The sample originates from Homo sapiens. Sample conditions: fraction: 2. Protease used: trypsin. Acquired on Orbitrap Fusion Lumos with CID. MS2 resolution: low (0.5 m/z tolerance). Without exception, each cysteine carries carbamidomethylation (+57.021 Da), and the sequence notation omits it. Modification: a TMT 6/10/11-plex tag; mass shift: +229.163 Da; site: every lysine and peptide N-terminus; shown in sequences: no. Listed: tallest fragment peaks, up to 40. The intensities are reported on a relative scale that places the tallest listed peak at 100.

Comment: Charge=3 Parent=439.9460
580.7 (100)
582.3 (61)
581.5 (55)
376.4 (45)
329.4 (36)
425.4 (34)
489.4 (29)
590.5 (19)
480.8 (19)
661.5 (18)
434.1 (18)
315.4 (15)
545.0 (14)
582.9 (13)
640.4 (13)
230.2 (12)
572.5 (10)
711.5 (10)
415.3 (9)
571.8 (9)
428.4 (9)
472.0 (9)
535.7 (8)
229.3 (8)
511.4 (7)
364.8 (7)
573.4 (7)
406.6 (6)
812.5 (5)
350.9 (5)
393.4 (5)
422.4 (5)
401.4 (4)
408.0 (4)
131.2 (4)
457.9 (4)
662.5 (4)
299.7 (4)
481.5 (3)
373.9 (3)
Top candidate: ARAEATLK, 0.99
Mods: only the fixed ones; Theoretical neutral mass: 1316.8182 Da; Species: Homo sapiens; Observed mass: 1316.816 Da; Order not fixed by the main ion series: A1-R2, A3-E4
Identified fragments:
580.7 (100) <?>
582.3 (61) <?>
581.5 (55) <?>
376.4 (45) <y1>
329.4 (36) <b4^2>
425.4 (34) <?>
489.4 (29) <y2>
590.5 (19) <y3>
480.8 (19) <?>
661.5 (18) <y4>
434.1 (18) <parent-H2O^3>
315.4 (15) <?>
545.0 (14) <?>
582.9 (13) <?>
640.4 (13) <b4-NH3>
230.2 (12) <?>
572.5 (10) <y3-H2O>
711.5 (10) <b5-NH3>
415.3 (9) <b6^2>
571.8 (9) <?>
428.4 (9) <?>
472.0 (9) <b7^2>
535.7 (8) <?>
229.3 (8) <b2^2>
511.4 (7) <b3-NH3>
364.8 (7) <b5^2>
573.4 (7) <?>
406.6 (6) <?>
812.5 (5) <b6-NH3>
350.9 (5) <?>
393.4 (5) <?>
422.4 (5) <y6-H2O^2>
401.4 (4) <?>
408.0 (4) <?>
131.2 (4) <?>
457.9 (4) <?>
662.5 (4) <y4 M+1>
299.7 (4) <?>
481.5 (3) <?>
373.9 (3) <?>